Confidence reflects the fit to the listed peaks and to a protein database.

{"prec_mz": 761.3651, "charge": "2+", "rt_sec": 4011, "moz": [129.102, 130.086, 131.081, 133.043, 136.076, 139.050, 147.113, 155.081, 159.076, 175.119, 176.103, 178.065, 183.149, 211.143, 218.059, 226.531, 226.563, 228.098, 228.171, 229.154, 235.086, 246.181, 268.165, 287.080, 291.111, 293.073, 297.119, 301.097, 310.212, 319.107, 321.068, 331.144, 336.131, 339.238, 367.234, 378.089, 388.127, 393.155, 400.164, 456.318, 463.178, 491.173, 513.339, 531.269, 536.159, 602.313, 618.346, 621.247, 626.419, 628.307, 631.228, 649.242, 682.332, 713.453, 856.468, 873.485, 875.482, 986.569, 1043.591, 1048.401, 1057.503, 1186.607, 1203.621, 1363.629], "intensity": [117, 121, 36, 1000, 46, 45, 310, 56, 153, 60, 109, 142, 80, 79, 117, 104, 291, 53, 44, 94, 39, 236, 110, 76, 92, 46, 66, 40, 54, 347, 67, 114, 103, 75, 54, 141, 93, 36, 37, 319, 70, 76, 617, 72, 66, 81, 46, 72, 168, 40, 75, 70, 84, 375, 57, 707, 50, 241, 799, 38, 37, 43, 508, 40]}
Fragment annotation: 129.102 y1-H2O, 130.086 y1-NH3, 131.081 a2, 133.043 Imm-C(cam), 147.113 y1, 155.081 int. GP, 159.076 b2, 183.149 int. PL-CO, 211.143 int. PL, 218.059 int. GC(cam), 228.171 y2-H2O, 229.154 y2-NH3, 246.181 y2, 268.165 int. LGP, 291.111 a3, 293.073 int. C(cam)C(cam)-CO, 301.097 b3-H2O, 310.212 int. PLV, 319.107 b3, 321.068 int. C(cam)C(cam), 331.144 int. C(cam)GL, 367.234 int. GPLV, 378.089 int. GC(cam)C(cam), 456.318 y4, 491.173 int. C(cam)C(cam)GL, 513.339 y5, 536.159 b5, 602.313 y11++, 621.247 a6, 626.419 y6, 631.228 b6-H2O, 649.242 b6, 682.332 y12++, 713.453 y7, 873.485 y8, 986.569 y9, 1043.591 y10, 1048.401 b10-H2O, 1203.621 y11
Best candidate: TGC(cam)C(cam)GLC(cam)SLGPLVK - 99%
Mass error: +0.5 ppm; Matched intensity: 81%; Backbone bonds with an ion: 11 of 13; Species: Fervidobacterium changbaicum; Residues whose order the peaks leave open: T1-G2, P11-L12

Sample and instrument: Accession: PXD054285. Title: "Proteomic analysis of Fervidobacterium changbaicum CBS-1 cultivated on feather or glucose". Species of origin: Fervidobacterium changbaicum. Sample details: strain: CBS-1; genome: CP026721. Peptides were generated by digestion with trypsin. What were the spectra measured on? Orbitrap Exploris 480.